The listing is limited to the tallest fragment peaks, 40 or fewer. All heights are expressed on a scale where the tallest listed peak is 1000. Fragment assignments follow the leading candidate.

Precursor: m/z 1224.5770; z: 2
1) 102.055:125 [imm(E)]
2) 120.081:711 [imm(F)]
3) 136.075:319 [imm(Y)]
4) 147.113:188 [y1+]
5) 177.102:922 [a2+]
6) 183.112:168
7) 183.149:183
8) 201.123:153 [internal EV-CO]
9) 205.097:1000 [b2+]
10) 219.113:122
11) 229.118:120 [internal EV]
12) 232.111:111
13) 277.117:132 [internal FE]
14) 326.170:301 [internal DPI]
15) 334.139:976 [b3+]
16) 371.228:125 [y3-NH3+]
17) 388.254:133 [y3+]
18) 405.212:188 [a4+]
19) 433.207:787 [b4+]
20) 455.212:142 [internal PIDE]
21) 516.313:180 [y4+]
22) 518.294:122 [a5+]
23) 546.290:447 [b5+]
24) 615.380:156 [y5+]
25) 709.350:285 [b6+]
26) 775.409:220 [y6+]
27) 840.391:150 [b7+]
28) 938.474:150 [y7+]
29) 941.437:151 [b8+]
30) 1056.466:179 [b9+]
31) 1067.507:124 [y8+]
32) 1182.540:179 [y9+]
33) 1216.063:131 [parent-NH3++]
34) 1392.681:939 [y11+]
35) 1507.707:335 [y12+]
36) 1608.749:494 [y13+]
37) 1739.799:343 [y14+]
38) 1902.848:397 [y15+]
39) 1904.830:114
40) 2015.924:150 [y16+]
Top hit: GFEVIYMTDPIDEYC[+57.0215]VQQLK
Assignment confidence: confident
Other candidates: none found
Modifications: carbamidomethylation on C15; Chemical formula: C110H166N24O35S2; Mass error: +0.2 ppm; Bonds covered: 16 of 19; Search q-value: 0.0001; Neutral mass: 2447.139 Da

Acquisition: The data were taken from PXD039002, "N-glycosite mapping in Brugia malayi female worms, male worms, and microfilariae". Organism: Brugia malayi. Experimental condition: material: whole worms; time: adult male; treatment: PNGase F deglycosylation in 18O water; extract: total tryptic peptides (no enrichment). For digestion, trypsin was used. The measurements were made on Q Exactive.